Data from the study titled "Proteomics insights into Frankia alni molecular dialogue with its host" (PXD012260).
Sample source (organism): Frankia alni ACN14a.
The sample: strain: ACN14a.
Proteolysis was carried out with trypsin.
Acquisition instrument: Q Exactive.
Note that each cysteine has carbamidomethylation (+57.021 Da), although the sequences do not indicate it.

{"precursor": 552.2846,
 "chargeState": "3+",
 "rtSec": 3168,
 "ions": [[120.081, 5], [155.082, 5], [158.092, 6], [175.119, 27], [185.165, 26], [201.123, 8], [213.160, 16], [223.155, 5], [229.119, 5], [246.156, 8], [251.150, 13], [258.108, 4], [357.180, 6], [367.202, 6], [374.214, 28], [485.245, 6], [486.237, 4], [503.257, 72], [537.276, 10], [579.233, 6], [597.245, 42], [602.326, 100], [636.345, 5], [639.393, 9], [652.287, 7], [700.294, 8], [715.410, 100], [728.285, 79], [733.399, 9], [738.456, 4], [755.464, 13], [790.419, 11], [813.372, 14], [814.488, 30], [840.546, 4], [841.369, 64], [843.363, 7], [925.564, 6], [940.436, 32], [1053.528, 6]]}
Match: HLCADMLVLVEQAR 99%
PTMs: only the fixed ones; Chemical formula: C70H119N21O21S2; Precursor error: -0.7 ppm; Bond coverage: 10 of 13; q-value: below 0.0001; Source protein: Acyl-CoA dehydrogenase (FRAAL0379, Q0RTP3); Protein positions: 324-337; Species: Frankia alni; Precursor neutral mass: 1653.832 Da
Peak labels: 175.12 y1, 246.16 y2, 374.21 y3, 503.26 y4, 602.33 y5, 715.41 y6, 251.15 b2, 597.25 b5, 728.29 b6, 841.37 b7, 940.44 b8, 1053.53 b9, 158.09 y1-NH3, 485.25 y4-H2O, 579.23 b5-H2O, 223.16 a2, 700.29 a6, 813.37 a7, 185.17 LV-CO internal, 201.12 VE-CO internal, 213.16 LV internal, 229.12 VE internal, 258.11 EQ internal